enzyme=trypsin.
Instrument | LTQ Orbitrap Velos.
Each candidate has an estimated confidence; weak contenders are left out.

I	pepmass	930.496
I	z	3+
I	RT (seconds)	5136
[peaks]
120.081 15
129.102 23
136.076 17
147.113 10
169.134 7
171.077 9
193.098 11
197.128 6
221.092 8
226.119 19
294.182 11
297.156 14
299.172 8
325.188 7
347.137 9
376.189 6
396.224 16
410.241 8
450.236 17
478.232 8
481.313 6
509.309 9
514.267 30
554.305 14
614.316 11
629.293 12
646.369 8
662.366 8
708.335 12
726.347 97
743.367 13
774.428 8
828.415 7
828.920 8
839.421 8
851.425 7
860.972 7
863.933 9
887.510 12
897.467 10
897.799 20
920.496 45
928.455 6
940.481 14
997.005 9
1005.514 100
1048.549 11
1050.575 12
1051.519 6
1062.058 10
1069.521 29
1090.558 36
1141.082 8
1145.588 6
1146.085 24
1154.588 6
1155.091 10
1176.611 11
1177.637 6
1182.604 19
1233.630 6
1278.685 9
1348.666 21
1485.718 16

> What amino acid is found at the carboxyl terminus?
Lysine (K)

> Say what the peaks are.
mz,ion
120.081,F immonium
129.102,y1-H2O
136.076,Y immonium
147.113,y1
169.134,a2
193.098,int GY-CO
197.128,b2
221.092,int GY
226.119,int PQ
294.182,y2
297.156,int PQA
325.188,b3
396.224,b4
410.241,int PQAI
481.313,a5
509.309,b5
514.267,y4
629.293,y5
646.369,b6
726.347,y6
774.428,b7
860.972,b15++
887.510,b8
897.467,y23+++
897.799,y23+++ isotope
940.481,y8
1050.575,b9
1051.519,y9-H2O
1069.521,y9
1141.082,y19++
1182.604,y10
1278.685,b11

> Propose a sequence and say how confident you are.
1. VPQAIHQLYLDSNKIETIPN[+0.9840]GYFK, probability 0.99